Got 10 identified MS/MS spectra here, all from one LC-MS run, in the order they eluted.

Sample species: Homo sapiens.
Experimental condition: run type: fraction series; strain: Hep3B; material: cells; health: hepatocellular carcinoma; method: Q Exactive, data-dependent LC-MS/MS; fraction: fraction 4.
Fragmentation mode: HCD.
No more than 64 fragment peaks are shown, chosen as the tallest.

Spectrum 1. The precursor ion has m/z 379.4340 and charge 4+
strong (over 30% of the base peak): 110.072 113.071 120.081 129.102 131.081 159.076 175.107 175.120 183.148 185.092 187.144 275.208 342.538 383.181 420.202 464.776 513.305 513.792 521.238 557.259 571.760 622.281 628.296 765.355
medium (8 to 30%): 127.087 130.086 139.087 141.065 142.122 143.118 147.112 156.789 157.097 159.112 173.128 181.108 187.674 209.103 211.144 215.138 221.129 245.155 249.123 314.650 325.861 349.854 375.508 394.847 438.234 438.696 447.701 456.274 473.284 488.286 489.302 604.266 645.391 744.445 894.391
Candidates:
#1 GTITTFEHAHNMR: 0.99
Fragment annotation:
175.12,y1 +R
420.20,y3 +NM
557.26,y4 +H
628.30,y5 +A
314.65,y5++
765.36,y6 +H
383.18,y6++
894.39,y7 +E
447.70,y7++
521.24,y8++ +F
571.76,y9++ +T
622.28,y10++ +T
159.08,b2 +GT
438.70,y7-H2O++
141.07,b2-H2O
131.08,a2
181.11,internal HA-CO
187.14,internal TI-CO
209.10,internal HA
215.14,internal TI
221.13,internal TF-CO
249.12,internal TF
110.07,immonium H
120.08,immonium F

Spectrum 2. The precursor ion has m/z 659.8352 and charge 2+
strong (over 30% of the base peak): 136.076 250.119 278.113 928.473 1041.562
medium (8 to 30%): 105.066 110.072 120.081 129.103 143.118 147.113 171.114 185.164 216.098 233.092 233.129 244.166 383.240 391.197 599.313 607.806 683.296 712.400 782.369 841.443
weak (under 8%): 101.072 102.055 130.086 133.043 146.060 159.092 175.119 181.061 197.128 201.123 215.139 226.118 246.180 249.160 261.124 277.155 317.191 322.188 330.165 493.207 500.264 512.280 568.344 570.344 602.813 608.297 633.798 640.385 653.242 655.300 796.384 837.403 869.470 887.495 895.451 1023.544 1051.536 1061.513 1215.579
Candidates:
#1 NYLSELSEHVK: 0.99
Fragment annotation:
147.11,y1 +K
246.18,y2 +V
383.24,y3 +H
512.28,y4 +E
599.31,y5 +S
712.40,y6 +L
841.44,y7 +E
928.47,y8 +S
1041.56,y9 +L
602.81,y10++ +Y
278.11,b2 +NY
391.20,b3 +L
129.10,y1-H2O
130.09,y1-NH3
1023.54,y9-H2O
250.12,a2
201.12,internal LS
249.16,internal YL-CO
277.16,internal YL
330.17,internal LSE
102.06,immonium E
110.07,immonium H
136.08,immonium Y

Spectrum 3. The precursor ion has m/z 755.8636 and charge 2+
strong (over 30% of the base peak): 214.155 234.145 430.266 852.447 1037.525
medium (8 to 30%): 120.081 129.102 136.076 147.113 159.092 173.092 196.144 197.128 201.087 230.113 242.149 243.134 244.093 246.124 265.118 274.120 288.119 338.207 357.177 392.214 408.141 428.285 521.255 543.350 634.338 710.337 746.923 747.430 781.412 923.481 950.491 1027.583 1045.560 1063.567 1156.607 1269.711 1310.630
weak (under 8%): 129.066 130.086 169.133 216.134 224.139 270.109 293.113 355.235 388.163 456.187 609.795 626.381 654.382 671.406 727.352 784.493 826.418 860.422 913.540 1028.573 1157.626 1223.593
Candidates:
#1 AESWNAAFLESSAK: 0.98
Fragment annotation:
147.11,y1 +K
392.21,y4 +SSA
521.26,y5 +E
634.34,y6 +L
781.41,y7 +F
852.45,y8 +A
923.48,y9 +A
1037.53,y10 +N
1223.59,y11 +W
1310.63,y12 +S
201.09,b2 +AE
288.12,b3 +S
129.10,y1-H2O
130.09,y1-NH3
270.11,b3-H2O
456.19,b4-H2O
173.09,a2
388.16,internal SWN
120.08,immonium F
159.09,immonium W

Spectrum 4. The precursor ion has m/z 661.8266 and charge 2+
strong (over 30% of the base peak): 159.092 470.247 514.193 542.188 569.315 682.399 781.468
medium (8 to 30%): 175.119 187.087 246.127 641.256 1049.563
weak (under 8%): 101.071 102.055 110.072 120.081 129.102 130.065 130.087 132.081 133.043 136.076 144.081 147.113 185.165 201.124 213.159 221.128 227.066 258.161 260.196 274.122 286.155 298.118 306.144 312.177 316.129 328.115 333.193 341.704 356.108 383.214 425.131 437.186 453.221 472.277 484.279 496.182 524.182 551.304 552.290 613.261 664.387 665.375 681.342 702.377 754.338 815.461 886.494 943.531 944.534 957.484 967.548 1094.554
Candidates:
#1 (-17.03)-QDEWVLVSAHR: 0.99
Fragment annotation:
175.12,y1 +R
312.18,y2 +H
383.21,y3 +A
470.25,y4 +S
569.32,y5 +V
682.40,y6 +L
341.70,y6++
781.47,y7 +V
967.55,y8 +W
484.28,y8++
227.07,b2 +(-17.03)-QD
356.11,b3 +E
542.19,b4 +W
641.26,b5 +V
754.34,b6 +L
453.22,y4-NH3
551.30,y5-H2O
552.29,y5-NH3
664.39,y6-H2O
665.38,y6-NH3
333.19,y6-NH3++
524.18,b4-H2O
328.12,a3
514.19,a4
613.26,a5
185.17,internal VL-CO
213.16,internal VL
258.16,internal WV-CO
286.16,internal WV
298.12,internal EW-H2O
316.13,internal EW
101.07,immonium Q
102.06,immonium E
110.07,immonium H
159.09,immonium W

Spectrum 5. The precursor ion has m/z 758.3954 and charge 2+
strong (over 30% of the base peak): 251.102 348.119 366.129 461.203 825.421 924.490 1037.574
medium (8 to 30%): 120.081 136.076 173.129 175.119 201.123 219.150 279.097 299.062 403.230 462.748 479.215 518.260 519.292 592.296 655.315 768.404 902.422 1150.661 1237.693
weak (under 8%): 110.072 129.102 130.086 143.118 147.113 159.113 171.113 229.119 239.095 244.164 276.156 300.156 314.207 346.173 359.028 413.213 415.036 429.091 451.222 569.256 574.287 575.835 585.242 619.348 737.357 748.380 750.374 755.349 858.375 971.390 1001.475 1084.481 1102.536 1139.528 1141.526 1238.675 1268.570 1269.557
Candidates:
#1 DYSLLVGIHDVER: 0.99
Fragment annotation:
175.12,y1 +R
403.23,y3 +VE
518.26,y4 +D
655.32,y5 +H
768.40,y6 +I
825.42,y7 +G
413.21,y7++
924.49,y8 +V
462.75,y8++
1037.57,y9 +L
519.29,y9++
1150.66,y10 +L
575.84,y10++
1237.69,y11 +S
619.35,y11++
279.10,b2 +DY
366.13,b3 +S
479.22,b4 +L
592.30,b5 +L
748.38,b7 +VG
348.12,b3-H2O
461.20,b4-H2O
574.29,b5-H2O
251.10,a2
451.22,a4
143.12,internal GI-CO
171.11,internal GI
173.13,internal SL-CO
201.12,internal SL
229.12,internal VE
314.21,internal SLL
110.07,immonium H
136.08,immonium Y

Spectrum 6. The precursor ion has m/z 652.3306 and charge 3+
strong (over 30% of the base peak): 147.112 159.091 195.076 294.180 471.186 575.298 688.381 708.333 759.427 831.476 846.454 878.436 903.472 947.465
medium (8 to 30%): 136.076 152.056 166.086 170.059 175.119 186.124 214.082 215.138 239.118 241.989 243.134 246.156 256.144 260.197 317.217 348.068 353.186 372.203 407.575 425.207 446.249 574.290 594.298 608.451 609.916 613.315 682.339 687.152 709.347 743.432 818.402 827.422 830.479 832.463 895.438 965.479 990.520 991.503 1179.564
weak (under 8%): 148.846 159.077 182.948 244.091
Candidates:
#1 WPPPTELGSSGSALEEGIK: 0.99
Fragment annotation:
147.11,y1 +K
260.20,y2 +I
317.22,y3 +G
575.30,y5 +EE
688.38,y6 +L
759.43,y7 +A
846.45,y8 +S
903.47,y9 +G
990.52,y10 +S
708.33,b6
878.44,b8 +LG
965.48,b9 +S
827.42,y17-H2O++
947.47,b9-H2O
256.14,a2
159.08,internal SA
215.14,internal EL-CO
243.13,internal EL
159.09,immonium W

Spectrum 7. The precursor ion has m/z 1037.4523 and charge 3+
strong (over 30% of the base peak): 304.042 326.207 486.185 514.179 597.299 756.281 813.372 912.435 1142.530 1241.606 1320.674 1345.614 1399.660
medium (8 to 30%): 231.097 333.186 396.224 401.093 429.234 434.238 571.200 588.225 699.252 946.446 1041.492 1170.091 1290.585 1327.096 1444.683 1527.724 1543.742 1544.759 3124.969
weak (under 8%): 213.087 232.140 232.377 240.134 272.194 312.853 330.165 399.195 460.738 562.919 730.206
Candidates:
#1 C(+57.02)C(+57.02)PIGQGYGLTESC(+57.02)GAGTVTEVTDYTTGR: 0.90
Fragment annotation:
232.14,y2 +GR
333.19,y3 +T
434.24,y4 +T
597.30,y5 +Y
813.37,y7 +TD
912.44,y8 +V
1041.49,y9 +E
1142.53,y10 +T
1241.61,y11 +V
1399.66,y13 +GT
1527.72,y15 +GA
1290.59,y25++
588.23,b5
699.25,b6-NH3
756.28,b7-NH3
213.09,internal TE-H2O
231.10,internal TE
330.17,internal VTE
396.22,internal PIGQ
429.23,internal VTEV

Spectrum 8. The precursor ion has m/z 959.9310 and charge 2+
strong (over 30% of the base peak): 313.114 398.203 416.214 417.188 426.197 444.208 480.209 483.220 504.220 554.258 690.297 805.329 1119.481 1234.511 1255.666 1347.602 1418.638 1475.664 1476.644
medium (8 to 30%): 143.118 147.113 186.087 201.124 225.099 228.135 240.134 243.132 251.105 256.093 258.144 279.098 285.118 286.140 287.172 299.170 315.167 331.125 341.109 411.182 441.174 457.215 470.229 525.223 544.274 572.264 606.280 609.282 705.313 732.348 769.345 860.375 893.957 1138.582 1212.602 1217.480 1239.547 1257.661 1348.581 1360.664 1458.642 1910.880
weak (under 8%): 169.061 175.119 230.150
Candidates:
#1 EGSGIGAIDSNLDWSHNF: 0.99
Fragment annotation:
417.19,y3 +HNF
504.22,y4 +S
690.30,y5 +W
805.33,y6 +D
1119.48,y9 +SNL
1234.51,y10 +D
1347.60,y11 +I
1418.64,y12 +A
1475.66,y13 +G
331.13,b4
444.21,b5 +I
572.26,b7 +GA
1217.48,y10-NH3
1458.64,y13-NH3
169.06,b2-H2O
256.09,b3-H2O
313.11,b4-H2O
426.20,b5-H2O
483.22,b6-H2O
554.26,b7-H2O
416.21,a5
544.27,a7
225.10,internal SH
228.14,internal NL
240.13,internal SGI-H2O
258.14,internal SGI
299.17,internal GIGA
315.17,internal SNL
525.22,internal WSHN

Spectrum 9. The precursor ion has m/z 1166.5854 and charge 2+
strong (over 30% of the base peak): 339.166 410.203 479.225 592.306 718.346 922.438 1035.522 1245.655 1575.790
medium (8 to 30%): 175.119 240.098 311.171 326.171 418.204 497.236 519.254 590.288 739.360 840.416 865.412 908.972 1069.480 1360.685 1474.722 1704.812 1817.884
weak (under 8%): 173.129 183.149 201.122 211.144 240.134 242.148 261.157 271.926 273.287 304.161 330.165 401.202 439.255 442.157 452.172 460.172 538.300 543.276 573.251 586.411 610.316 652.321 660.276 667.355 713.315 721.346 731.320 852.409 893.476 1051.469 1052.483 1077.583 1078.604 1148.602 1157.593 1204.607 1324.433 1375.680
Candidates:
#1 QQVASLETNDPILGFQATNER isolated at M+1: 0.90
Fragment annotation:
175.12,y1 +R
304.16,y2 +E
418.20,y3 +N
519.25,y4 +T
590.29,y5 +A
718.35,y6 +Q
865.41,y7 +F
922.44,y8 +G
1035.52,y9 +L
1148.60,y10 +I
1245.66,y11 +P
1360.69,y12 +D
1474.72,y13 +N
1575.79,y14 +T
1704.81,y15 +E
1817.88,y16 +L
240.10,b2-NH3
339.17,b3-NH3
410.20,b4-NH3
497.24,b5-NH3
610.32,b6-NH3
739.36,b7-NH3
840.42,b8-NH3
1069.48,b10-NH3
173.13,internal SL-CO
183.15,internal PI-CO
201.12,internal SL
211.14,internal PI
326.17,internal DPI
330.17,internal SLE
401.20,internal ASLE
439.26,internal DPIL

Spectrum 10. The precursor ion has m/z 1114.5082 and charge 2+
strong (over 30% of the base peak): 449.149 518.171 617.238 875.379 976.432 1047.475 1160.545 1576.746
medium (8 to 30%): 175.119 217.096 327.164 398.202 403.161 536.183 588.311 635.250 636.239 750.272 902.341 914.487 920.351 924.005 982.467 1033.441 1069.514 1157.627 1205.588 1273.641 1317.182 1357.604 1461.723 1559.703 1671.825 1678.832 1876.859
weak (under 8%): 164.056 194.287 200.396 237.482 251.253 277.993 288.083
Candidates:
#1 C(+57.02)SAFSVDSTLLATGDDNGEIR: 0.90
Fragment annotation:
175.12,y1 +R
588.31,y5
875.38,y8 +GDD
976.43,y9 +T
1047.48,y10 +A
1160.55,y11 +L
1273.64,y12 +L
1461.72,y14 +ST
1576.75,y15 +D
982.47,y19-NH3++
288.08,internal GDD